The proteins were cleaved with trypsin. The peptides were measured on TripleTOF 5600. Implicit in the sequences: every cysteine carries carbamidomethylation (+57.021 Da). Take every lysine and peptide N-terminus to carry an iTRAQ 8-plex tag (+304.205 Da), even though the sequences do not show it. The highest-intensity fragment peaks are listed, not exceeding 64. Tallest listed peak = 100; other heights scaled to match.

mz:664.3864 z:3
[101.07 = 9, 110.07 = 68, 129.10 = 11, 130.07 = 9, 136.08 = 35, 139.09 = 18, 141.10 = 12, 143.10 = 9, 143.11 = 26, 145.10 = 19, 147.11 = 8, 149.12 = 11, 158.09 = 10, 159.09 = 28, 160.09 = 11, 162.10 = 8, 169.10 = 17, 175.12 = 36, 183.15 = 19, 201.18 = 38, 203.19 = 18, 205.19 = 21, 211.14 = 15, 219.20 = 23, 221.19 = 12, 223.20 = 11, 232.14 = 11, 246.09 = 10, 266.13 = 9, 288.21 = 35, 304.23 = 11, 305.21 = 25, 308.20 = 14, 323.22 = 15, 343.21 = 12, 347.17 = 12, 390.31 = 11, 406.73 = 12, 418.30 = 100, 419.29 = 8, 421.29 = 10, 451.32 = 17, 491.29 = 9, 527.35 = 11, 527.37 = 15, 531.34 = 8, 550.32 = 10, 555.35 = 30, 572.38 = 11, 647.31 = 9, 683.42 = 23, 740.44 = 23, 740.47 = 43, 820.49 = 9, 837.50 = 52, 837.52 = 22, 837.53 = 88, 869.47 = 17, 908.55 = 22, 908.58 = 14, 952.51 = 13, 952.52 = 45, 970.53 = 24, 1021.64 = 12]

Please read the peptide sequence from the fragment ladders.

The 3+ precursor ion, m/z 664.3864, has neutral mass 1990.137 Da.

From a start of water plus a proton (19.018), the y ions read from the C-terminal end:
y1 175.12: +156.10 = R
y2 288.21: +113.09 = L/I
y 740.47: +452.26 = a stretch that the mass alone does not identify
y 837.52: +97.05 = P
y 908.55: +71.03 = A
y 1021.64: +113.09 = L/I
What remains between the final y ion and the whole peptide (MH+)? 969.50 = a stretch that the mass alone does not identify

b series | from N-terminus | start H+ (1.007):
b1 418.30: +417.29 = L/I with the terminal +304.21
b2 555.35: +137.05 = H
b3 683.42: +128.07 = Q
b5 869.47: +186.05 = a gap that may be A + D, or E + G (this step gives no order)
b6 970.53: +101.06 = T

From these steps alone: LHQ[gap 186.05]TLAP[gap 452.26]LR. Each L may be isoleucine.

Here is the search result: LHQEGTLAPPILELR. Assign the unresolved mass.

The gap of 186.05 is EG, calculated 186.064.
The gap of 452.26 is PILE, calculated 452.263.
Its calculated mass is 1990.152 Da, and the precursor gives 1990.137.

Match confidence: high
Identified fragments: H immonium (110.07), y1-NH3 (158.09), y1 (175.12), int PI-CO (183.15), int PI (211.14), y2 (288.21), int PPI (308.20), a1 (390.31), b4++ (406.73), b1 (418.30), a2 (527.37), b2 (555.35), b3 (683.42), y6 (740.47), y7-NH3 (820.49), y7 (837.52), b5 (869.47), y8 (908.55), b6-H2O (952.52), b6 (970.53), y9 (1021.64)